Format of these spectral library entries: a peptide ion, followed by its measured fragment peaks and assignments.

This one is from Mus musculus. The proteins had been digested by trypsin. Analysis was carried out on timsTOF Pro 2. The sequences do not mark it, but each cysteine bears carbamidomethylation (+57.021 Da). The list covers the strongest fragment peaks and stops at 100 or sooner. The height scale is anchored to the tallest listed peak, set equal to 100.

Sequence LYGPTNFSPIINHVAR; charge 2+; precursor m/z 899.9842
'246.155' '8' [y2]
'252.117' '5'
'256.130' '7' [internal-GPT]
'257.129' '5'
'272.157' '8'
'314.152' '6'
'332.154' '5'
'335.176' '6'
'380.189' '5'
'392.184' '5'
'404.154' '6'
'422.132' '5'
'424.221' '5'
'437.242' '5'
'482.282' '12' [y4]
'482.298' '5'
'489.242' '7'
'501.223' '5'
'503.794' '5' [y9²⁺]
'515.267' '5'
'517.231' '6'
'573.299' '6'
'579.291' '8' [y5-NH3]
'586.263' '5'
'587.237' '13'
'596.326' '22' [y5]
'600.306' '5'
'601.295' '12'
'611.275' '8'
'611.296' '6'
'618.322' '5' [a6]
'629.290' '21' [b6-NH3]
'631.294' '6'
'646.313' '6' [b6]
'646.330' '9'
'649.286' '6'
'653.312' '5'
'662.283' '7'
'663.278' '9'
'670.320' '5'
'674.407' '6'
'675.863' '6' [y12-H2O²⁺]
'697.323' '5'
'709.404' '15' [y6]
'724.881' '7' [y13-NH3²⁺]
'725.383' '8' [y13-NH3²⁺+i]
'731.386' '5'
'733.399' '34' [y13²⁺]
'738.852' '12'
'741.229' '5'
'745.036' '7'
'748.365' '21'
'753.401' '10' [y14-NH3²⁺]
'753.900' '28'
'761.909' '88' [y14²⁺]
'763.909' '5'
'765.388' '9'
'767.905' '5'
'775.370' '5' [b7-H2O]
'776.357' '10' [b7-NH3]
'777.370' '6'
'794.390' '6'
'795.407' '7'
'814.415' '8'
'822.399' '5'
'822.495' '6' [y7]
'829.889' '5'
'834.399' '4'
'835.937' '6'
'843.435' '32' [y15²⁺]
'845.368' '5'
'848.433' '5'
'852.426' '10'
'868.463' '8'
'868.820' '5'
'872.472' '6'
'873.937' '5'
'881.415' '7'
'883.459' '4'
'884.983' '6'
'891.441' '7'
'891.455' '6'
'891.477' '25' [precursor-NH3²⁺]
'891.907' '5'
'892.472' '31'
'901.955' '21'
'902.002' '5'
'919.543' '100' [y8]
'922.539' '5'
'1006.575' '94' [y9]
'1006.619' '4'
'1054.519' '4'
'1153.654' '29' [y10]
'1251.679' '6'
'1267.694' '6' [y11]
'1268.699' '16'
'1279.662' '4'
'1380.735' '6'
'1465.789' '4' [y13]
'1522.795' '6' [y14]
Match confidence: 0.99

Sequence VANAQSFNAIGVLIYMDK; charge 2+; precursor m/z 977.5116
'244.129' '6' [y2-H2O]
'257.121' '19'
'262.112' '7'
'285.151' '31' [b3]
'295.116' '5'
'300.149' '6'
'314.143' '8'
'327.128' '6'
'328.195' '26'
'356.189' '43' [b4]
'367.235' '5'
'368.156' '12'
'373.217' '15'
'374.208' '6'
'385.189' '9'
'393.179' '42' [y3]
'403.164' '6'
'425.208' '14'
'467.218' '8' [b5-NH3]
'469.221' '6'
'482.233' '8'
'484.249' '28' [b5]
'487.231' '6'
'493.234' '7'
'496.246' '6'
'497.233' '7'
'509.237' '6'
'530.236' '6'
'536.243' '13'
'537.236' '7'
'541.265' '6'
'553.276' '9' [b6-H2O]
'554.251' '8' [b6-NH3]
'555.259' '12'
'556.241' '100' [y4]
'570.308' '5'
'571.285' '23' [b6]
'574.334' '5'
'613.256' '5'
'643.845' '5'
'644.304' '12'
'644.357' '5'
'669.328' '41' [y5]
'683.317' '15'
'691.359' '11'
'701.323' '12' [b7-NH3]
'719.360' '5'
'733.322' '12'
'759.338' '6'
'782.389' '6'
'782.415' '51' [y6]
'783.480' '5'
'787.368' '9'
'791.898' '9'
'798.442' '7'
'804.361' '6'
'814.381' '13' [b8-H2O]
'815.364' '7' [b8-NH3]
'827.420' '7'
'840.929' '5'
'854.378' '16'
'881.481' '15' [y7]
'886.403' '13' [b9-NH3]
'892.459' '7' [y16²⁺]
'899.522' '9'
'903.413' '10'
'903.433' '18' [b9]
'938.502' '89' [y8]
'943.480' '6'
'946.461' '5'
'960.498' '12'
'960.980' '5'
'961.590' '6'
'968.505' '16' [precursor-H2O²⁺]
'969.025' '16'
'969.496' '14'
'999.487' '9' [b10-NH3]
'1012.596' '6'
'1016.518' '10' [b10]
'1051.592' '28' [y9]
'1052.590' '30' [y9+i]
'1072.512' '6'
'1073.530' '9' [b11]
'1122.625' '34' [y10]
'1173.608' '6'
'1194.673' '5'
'1206.645' '6'
'1219.614' '13'
'1236.671' '35' [y11]
'1238.134' '5'
'1285.695' '8' [b13]
'1383.740' '28' [y12]
'1385.744' '10'
'1398.785' '7' [b14]
'1400.766' '5'
'1470.767' '20' [y13]
'1471.763' '25' [y13+i]
'1598.828' '11' [y14]
'1600.826' '8'
'1681.819' '5'
Match confidence: 0.99

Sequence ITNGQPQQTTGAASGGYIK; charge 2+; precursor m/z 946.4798
'225.324' '11'
'227.122' '10'
'242.150' '6'
'266.075' '12'
'300.130' '15' [internal-NGQ]
'307.137' '6'
'309.157' '9'
'311.170' '10' [b3-H2O]
'337.148' '8'
'340.118' '8'
'342.139' '10'
'343.156' '12'
'385.148' '16'
'386.201' '16' [b4]
'393.142' '9'
'396.182' '7'
'401.176' '30' [internal-TNGQ]
'403.227' '44'
'408.251' '10'
'443.182' '8'
'445.236' '8'
'455.221' '7' [internal-PQQT]
'479.219' '8'
'479.233' '10'
'480.209' '13'
'480.229' '9'
'486.263' '17' [a5]
'496.248' '32' [b5-H2O]
'497.225' '7'
'497.236' '17' [b5-NH3]
'505.269' '8'
'514.259' '100' [b5]
'514.281' '6'
'516.261' '7'
'537.300' '27' [y5]
'611.316' '11' [b6]
'613.283' '9'
'624.333' '19' [y6]
'626.300' '6'
'642.308' '10'
'661.252' '9'
'689.848' '70' [y14²⁺]
'695.325' '7'
'695.371' '9' [y7]
'705.325' '7'
'719.432' '9'
'729.854' '11'
'739.372' '11' [b7]
'739.387' '7'
'745.389' '12'
'749.271' '8'
'753.877' '8' [y15²⁺]
'758.306' '8'
'760.323' '6'
'767.412' '10'
'768.852' '9'
'794.359' '9'
'805.451' '7'
'814.382' '10'
'823.433' '33' [y9]
'826.427' '9'
'830.905' '8' [y17-NH3²⁺]
'831.418' '10'
'835.399' '7'
'839.915' '15'
'850.406' '10' [b8-NH3]
'864.917' '9'
'867.410' '14'
'868.435' '8'
'873.914' '11'
'881.428' '9' [y18-NH3²⁺]
'896.935' '12'
'911.451' '7'
'924.471' '23' [y10]
'925.486' '13'
'929.944' '13'
'937.474' '26' [precursor-H2O²⁺]
'937.502' '8'
'938.469' '54'
'938.491' '11'
'938.959' '8'
'940.928' '12'
'950.465' '9' [b9-H2O]
'1025.525' '32' [y11]
'1025.559' '7'
'1051.511' '7' [b10-H2O]
'1069.508' '7'
'1069.544' '9'
'1119.496' '10'
'1153.580' '23' [y12]
'1198.594' '9'
'1232.573' '10'
'1268.610' '11' [b13]
'1281.662' '12'
'1338.637' '8' [b14-NH3]
'1338.666' '7'
'1378.693' '85' [y14]
'1381.715' '7'
'1382.699' '7'
'1564.768' '7'
Match confidence: 0.99